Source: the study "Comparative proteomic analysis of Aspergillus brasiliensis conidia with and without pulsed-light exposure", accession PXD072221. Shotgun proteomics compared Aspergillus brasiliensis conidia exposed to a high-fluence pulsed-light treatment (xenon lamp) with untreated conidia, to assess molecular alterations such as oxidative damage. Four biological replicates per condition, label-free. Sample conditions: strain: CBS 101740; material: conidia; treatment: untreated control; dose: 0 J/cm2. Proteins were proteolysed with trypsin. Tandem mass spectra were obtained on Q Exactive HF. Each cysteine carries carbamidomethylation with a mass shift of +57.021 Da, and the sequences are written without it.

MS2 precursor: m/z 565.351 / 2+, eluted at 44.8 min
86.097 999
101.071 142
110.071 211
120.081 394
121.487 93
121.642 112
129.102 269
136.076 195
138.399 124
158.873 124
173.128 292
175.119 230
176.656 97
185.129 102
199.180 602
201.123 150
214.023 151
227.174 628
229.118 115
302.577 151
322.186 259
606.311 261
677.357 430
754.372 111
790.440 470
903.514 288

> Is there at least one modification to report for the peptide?
No, there is none to report.

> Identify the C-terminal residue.
R = arginine.

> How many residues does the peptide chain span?
Its length is 10 residues.

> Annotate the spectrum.
y1 at 175.119, y5 at 606.311, y6 at 677.357, y7 at 790.440, y8 at 903.514, b2 at 227.174, a2 at 199.180, internal-IA at 185.129, immonium L/I at 86.097, immonium Q at 101.071

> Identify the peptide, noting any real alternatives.
LLIIATTTQR (firm)

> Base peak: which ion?
m/z 86.097 is assigned as immonium L/I, that is, the immonium ion of leucine or isoleucine.

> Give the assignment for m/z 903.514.
Ion y8 is the peak at m/z 903.514: the last 8 residues (IIATTTQR), charge 1+.